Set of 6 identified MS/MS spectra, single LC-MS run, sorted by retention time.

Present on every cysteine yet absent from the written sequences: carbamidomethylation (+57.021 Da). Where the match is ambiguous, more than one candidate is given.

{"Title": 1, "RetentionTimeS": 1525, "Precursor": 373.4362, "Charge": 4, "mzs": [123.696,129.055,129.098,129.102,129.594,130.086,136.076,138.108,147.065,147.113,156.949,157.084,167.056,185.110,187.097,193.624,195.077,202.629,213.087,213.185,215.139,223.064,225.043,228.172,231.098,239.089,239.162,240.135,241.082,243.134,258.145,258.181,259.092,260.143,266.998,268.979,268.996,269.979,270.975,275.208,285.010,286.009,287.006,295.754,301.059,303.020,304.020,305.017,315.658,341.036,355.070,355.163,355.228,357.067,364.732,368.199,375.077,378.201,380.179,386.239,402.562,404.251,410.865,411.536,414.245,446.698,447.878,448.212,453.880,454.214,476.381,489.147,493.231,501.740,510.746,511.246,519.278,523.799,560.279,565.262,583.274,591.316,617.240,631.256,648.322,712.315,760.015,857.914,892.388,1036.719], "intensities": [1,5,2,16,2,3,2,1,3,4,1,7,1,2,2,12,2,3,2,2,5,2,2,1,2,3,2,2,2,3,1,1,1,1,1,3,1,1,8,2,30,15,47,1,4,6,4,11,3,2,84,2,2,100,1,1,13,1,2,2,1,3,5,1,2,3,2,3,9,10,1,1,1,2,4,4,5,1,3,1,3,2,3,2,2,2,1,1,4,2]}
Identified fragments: y1-H2O = 129.10, y2-NH3++ = 129.59, y1-NH3 = 130.09, y2++ = 138.11, y1 = 147.11, y3-H2O++ = 193.62, y3++ = 202.63, a2 = 215.14, b2 = 243.13, y2-NH3 = 258.18, y4++ = 260.14, y2 = 275.21, y5-H2O++ = 315.66, y6-H2O++ = 380.18, y3-H2O = 386.24, y3 = 404.25, y7++ = 446.70, y8-H2O++ = 501.74, y8++ = 510.75, y8++ isotope = 511.25, y4 = 519.28, y9++ = 560.28, y5 = 648.32, y7 = 892.39
Candidate peptides:
* LEEVKDEEDEKK (90%)
Molecular formula: C62H103N15O27 | Precursor mass error: +0.6 ppm | Measured neutral mass: 1489.716 Da

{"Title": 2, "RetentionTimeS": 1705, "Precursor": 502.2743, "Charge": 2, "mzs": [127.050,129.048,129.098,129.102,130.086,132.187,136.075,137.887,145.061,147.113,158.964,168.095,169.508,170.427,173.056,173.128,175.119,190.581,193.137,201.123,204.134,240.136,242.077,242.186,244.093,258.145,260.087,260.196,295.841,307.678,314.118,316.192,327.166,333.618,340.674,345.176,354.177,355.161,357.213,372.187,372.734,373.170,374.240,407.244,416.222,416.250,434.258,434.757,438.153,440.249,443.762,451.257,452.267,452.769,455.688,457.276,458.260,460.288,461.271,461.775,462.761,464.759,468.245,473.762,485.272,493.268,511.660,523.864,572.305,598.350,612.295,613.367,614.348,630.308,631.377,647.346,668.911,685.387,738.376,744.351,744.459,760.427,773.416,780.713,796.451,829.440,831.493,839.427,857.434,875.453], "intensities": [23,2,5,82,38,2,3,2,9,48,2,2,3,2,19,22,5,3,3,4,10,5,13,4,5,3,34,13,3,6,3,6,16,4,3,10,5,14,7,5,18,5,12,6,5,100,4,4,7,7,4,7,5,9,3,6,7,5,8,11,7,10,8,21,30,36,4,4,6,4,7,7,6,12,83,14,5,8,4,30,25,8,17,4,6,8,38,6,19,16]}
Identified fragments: y1-H2O = 129.10, y1-NH3 = 130.09, a2 = 145.06, y1 = 147.11, b2 = 173.06, SL-CO internal = 173.13, SL internal = 201.12, KE-H2O internal = 240.14, b3-H2O = 242.08, y2-H2O = 242.19, EN internal = 244.09, KE internal = 258.15, b3 = 260.09, y2 = 260.20, y5-NH3++ = 307.68, y5++ = 316.19, a4 = 345.18, KEN-H2O internal = 354.18, b4-H2O = 355.16, y3-NH3 = 357.21, KEN internal = 372.19, y6++ = 372.73, b4 = 373.17, y3 = 374.24, y7-H2O++ = 407.24, y7++ = 416.25, SLKE internal = 458.26, y8-H2O++ = 464.76, y8++ = 473.76, y4-H2O = 485.27, parent-H2O++ = 493.27, b6-H2O = 612.30, y5-H2O = 613.37, y5-NH3 = 614.35, b6 = 630.31, y5 = 631.38, b7 = 744.35, y6 = 744.46, a8 = 829.44, y7 = 831.49, b8-H2O = 839.43, b8 = 857.43
Candidate peptides:
* GDSLKENLK (99%)
Molecular formula: C42H74N12O16 | Precursor mass error: -0.5 ppm | Measured neutral mass: 1002.534 Da

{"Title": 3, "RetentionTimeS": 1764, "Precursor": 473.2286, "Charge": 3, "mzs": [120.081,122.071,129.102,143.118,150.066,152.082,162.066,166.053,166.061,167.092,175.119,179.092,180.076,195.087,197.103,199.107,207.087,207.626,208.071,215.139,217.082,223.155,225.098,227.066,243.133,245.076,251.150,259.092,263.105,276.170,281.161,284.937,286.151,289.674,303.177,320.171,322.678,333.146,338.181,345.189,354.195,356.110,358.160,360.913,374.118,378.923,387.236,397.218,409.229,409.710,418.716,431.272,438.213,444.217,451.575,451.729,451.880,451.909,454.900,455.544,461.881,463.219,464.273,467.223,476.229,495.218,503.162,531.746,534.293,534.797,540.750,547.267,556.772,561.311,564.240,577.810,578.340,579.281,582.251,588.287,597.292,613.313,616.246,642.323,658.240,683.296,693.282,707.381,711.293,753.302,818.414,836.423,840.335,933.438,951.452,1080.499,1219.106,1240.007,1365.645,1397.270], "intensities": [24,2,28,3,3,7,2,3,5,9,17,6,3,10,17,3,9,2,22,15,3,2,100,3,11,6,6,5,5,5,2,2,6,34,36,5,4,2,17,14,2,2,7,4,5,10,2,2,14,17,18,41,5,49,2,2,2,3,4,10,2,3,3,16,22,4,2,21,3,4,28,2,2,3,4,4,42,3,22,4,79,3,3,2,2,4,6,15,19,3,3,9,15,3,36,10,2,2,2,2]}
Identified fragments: imm F = 120.08, y1 = 175.12, a2 = 197.10, b2-H2O = 207.09, y3-NH3++ = 207.63, LE-CO internal = 215.14, ED-CO internal = 217.08, HL-CO internal = 223.16, b2 = 225.10, ED-H2O internal = 227.07, LE internal = 243.13, ED internal = 245.08, HL internal = 251.15, EE internal = 259.09, FK internal = 276.17, y4-NH3++ = 281.16, y2-NH3 = 286.15, y4++ = 289.67, y2 = 303.18, b3-H2O = 320.17, b3 = 338.18, y5-H2O++ = 345.19, y5++ = 354.20, EDE-H2O internal = 356.11, LED internal = 358.16, EDE internal = 374.12, y6-H2O++ = 409.71, y6++ = 418.72, y3 = 431.27, y10+++ = 444.22, b4 = 467.22, y7++ = 476.23, HLED internal = 495.22, EDEE internal = 503.16, y8-H2O++ = 531.75, y8++ = 540.75, y4-NH3 = 561.31, b5-H2O = 564.24, y4 = 578.34, b5 = 582.25, y9-H2O++ = 588.29, y9++ = 597.29, a6 = 683.30, b6-H2O = 693.28, y5 = 707.38, b6 = 711.29, y6-H2O = 818.41, y6 = 836.42, b7 = 840.34, y7-H2O = 933.44, y7 = 951.45, y8 = 1080.50
Candidate peptides:
* SHLEDEEFKQR (99%)
Molecular formula: C60H92N18O22 | Precursor mass error: +0.4 ppm | Measured neutral mass: 1416.664 Da

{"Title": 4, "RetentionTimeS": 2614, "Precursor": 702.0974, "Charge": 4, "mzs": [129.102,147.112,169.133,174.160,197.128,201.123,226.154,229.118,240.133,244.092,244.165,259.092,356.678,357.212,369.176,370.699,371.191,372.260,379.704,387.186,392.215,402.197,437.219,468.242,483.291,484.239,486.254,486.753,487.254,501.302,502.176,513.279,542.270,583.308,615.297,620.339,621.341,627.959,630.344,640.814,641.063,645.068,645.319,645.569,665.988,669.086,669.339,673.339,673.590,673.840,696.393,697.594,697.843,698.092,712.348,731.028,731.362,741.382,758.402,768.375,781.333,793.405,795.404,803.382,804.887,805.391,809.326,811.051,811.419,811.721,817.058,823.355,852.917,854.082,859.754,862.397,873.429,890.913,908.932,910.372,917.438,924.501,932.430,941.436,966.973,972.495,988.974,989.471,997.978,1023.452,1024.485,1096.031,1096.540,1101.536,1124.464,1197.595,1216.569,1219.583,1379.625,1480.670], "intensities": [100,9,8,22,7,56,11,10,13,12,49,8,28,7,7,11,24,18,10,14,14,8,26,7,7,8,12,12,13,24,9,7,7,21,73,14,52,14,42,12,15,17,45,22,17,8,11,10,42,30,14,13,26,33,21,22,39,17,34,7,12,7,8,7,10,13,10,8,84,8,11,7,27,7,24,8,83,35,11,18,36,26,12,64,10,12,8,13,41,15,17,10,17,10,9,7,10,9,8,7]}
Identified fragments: y1-H2O = 129.10, y1 = 147.11, PV-CO internal = 169.13, PV internal = 197.13, a2 = 201.12, y2-H2O = 226.15, b2 = 229.12, DQ internal = 244.09, y2 = 244.17, EE internal = 259.09, b6++ = 356.68, b3 = 357.21, KEE-H2O internal = 369.18, y6-H2O++ = 370.70, y6-NH3++ = 371.19, y3 = 372.26, y6++ = 379.70, KEE internal = 387.19, TGDK internal = 402.20, y7++ = 437.22, b4-H2O = 468.24, y4-H2O = 483.29, KEEP internal = 484.24, b4 = 486.25, y8++ = 486.75, y8++ isotope = 487.25, y4 = 501.30, DQEE internal = 502.18, b9++ = 513.28, y9-H2O++ = 542.27, PVLTGD internal = 583.31, b5 = 615.30, y16+++ = 627.96, y5 = 630.34, y22++++ = 645.07, y22++++ isotope = 645.32, y22++++ 2nd isotope = 645.57, y23++++ = 673.34, parent-H2O++++ = 697.59, parent-NH3++++ = 697.84, parent-NH3++++ isotope = 698.09, b6 = 712.35, y19+++ = 731.03, y19+++ isotope = 731.36, y6-NH3 = 741.38, y6 = 758.40, b7-H2O = 793.41, b14++ = 795.40, y13++ = 804.89, y13++ isotope = 805.39, b7 = 811.42, y21+++ = 817.06, b15++ = 852.92, y22+++ = 859.75, y14++ = 862.40, y7 = 873.43, y15++ = 890.91, b16-NH3++ = 908.93, b16++ = 917.44, b8 = 924.50, y16-H2O++ = 932.43, y16++ = 941.44, b17++ = 966.97, y8 = 972.50, y17-H2O++ = 988.97, y17-NH3++ = 989.47, y17++ = 997.98, b18++ = 1024.49, y19++ = 1096.03, y19++ isotope = 1096.54, y9 = 1101.54, b11 = 1197.60, y10 = 1216.57, y11 = 1379.63, y12 = 1480.67
Candidate peptides:
* DIKEEPVLTGDKTYDEVDQEEKPK (99%)
Molecular formula: C121H193N29O47 | Precursor mass error: +0.0 ppm | Measured neutral mass: 2804.360 Da

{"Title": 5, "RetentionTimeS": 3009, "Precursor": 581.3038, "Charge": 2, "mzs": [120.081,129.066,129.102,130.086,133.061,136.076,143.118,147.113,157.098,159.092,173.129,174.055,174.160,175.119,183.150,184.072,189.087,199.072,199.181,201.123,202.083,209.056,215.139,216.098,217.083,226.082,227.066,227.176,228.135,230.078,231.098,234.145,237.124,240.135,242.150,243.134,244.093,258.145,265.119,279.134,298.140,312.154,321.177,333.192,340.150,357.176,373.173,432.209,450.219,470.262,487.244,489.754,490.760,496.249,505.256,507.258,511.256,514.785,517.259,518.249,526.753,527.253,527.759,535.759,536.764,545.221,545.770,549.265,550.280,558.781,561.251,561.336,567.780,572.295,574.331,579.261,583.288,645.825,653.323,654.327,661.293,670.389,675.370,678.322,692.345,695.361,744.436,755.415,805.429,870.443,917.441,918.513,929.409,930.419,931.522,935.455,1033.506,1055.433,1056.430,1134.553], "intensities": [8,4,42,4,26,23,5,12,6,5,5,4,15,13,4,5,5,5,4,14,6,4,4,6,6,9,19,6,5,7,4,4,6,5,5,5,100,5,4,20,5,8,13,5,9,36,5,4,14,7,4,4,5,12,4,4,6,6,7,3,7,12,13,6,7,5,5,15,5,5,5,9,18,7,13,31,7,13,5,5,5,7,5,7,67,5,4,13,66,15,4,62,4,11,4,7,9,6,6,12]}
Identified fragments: y1-H2O = 129.10, y1-NH3 = 130.09, y1 = 147.11, ES-CO internal = 189.09, ES-H2O internal = 199.07, LL-CO internal = 199.18, LE-CO internal = 215.14, a2 = 216.10, ES internal = 217.08, b2-H2O = 226.08, b2-NH3 = 227.07, LL internal = 227.18, y2 = 234.15, QL internal = 242.15, LE internal = 243.13, b2 = 244.09, y3 = 321.18, b3-NH3 = 340.15, b3 = 357.18, y4-H2O = 432.21, y4 = 450.22, b4 = 470.26, y9-H2O++ = 514.79, y5-H2O = 561.25, parent-H2O++ = 572.30, y5 = 579.26, y6 = 692.35, b6-NH3 = 695.36, y7 = 805.43, y8 = 918.51
Candidate peptides:
* DQLLLEESSK (99%)
Molecular formula: C49H84N12O20 | Precursor mass error: +0.5 ppm | Measured neutral mass: 1160.593 Da

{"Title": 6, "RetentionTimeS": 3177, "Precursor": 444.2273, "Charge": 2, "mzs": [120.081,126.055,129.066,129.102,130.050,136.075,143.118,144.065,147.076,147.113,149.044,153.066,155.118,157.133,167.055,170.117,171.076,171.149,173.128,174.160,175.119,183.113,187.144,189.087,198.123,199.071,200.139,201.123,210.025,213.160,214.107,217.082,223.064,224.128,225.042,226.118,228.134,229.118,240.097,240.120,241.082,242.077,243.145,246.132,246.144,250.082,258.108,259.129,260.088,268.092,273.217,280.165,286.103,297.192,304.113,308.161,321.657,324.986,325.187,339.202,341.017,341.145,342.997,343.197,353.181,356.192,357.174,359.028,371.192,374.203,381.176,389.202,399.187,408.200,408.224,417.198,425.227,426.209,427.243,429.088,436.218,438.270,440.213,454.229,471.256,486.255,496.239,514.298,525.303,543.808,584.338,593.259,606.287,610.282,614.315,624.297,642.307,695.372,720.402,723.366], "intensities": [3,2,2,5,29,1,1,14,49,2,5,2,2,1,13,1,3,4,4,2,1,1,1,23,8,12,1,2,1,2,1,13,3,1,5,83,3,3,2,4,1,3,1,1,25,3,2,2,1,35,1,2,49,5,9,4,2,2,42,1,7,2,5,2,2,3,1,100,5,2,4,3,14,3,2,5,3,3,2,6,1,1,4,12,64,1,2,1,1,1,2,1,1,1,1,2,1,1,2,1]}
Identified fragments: y1-H2O = 129.07, y1-NH3 = 130.05, y1 = 147.08, SI-CO internal = 173.13, SI-H2O internal = 183.11, a2 = 189.09, PQ-CO internal = 198.12, b2-H2O = 199.07, SI internal = 201.12, b2 = 217.08, PQ internal = 226.12, y2-H2O = 228.13, y2-NH3 = 229.12, y2 = 246.14, b3-H2O = 286.10, b3 = 304.11, PQV internal = 325.19, IPQ internal = 339.20, y3-H2O = 356.19, y3-NH3 = 357.17, y3 = 374.20, a4 = 389.20, b4-H2O = 399.19, b4 = 417.20, IPQV internal = 438.27, y4-NH3 = 454.23, y4 = 471.26, b5-H2O = 496.24, y5 = 584.34, a6 = 614.32, b6-H2O = 624.30, b6 = 642.31, b7-H2O = 723.37
Candidate peptides:
* DTSIPQVQ (99%)
Molecular formula: C37H62N10O15 | Precursor mass error: +0.5 ppm | Measured neutral mass: 886.440 Da

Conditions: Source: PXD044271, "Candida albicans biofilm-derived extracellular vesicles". The sample under study is from Candida albicans. Proteomic identification of proteins carried by extracellular vesicles isolated from 48-h biofilms of Candida albicans, used to study the vesicles' roles in caspofungin tolerance, biofilm detachment and proteolytic activity. The deposited run covers vesicles from strain SC5314. Biofilm EVs (20 µg protein) lysed in SDS with sonication, TCA precipitated, SP3 bead cleanup, DTT/IAA, Trypsin/Lys-C digestion; nanoLC (PepMap C18) coupled to Q Exactive, data-dependent MS/MS, Mascot search against Swiss-Prot Fungi. Sample details: strain: SC5314; material: biofilm-derived extracellular vesicles; medium: RPMI 1640 with HEPES; time: 48 h biofilm growth. Protease for the digest: trypsin. Data were collected on Q Exactive HF.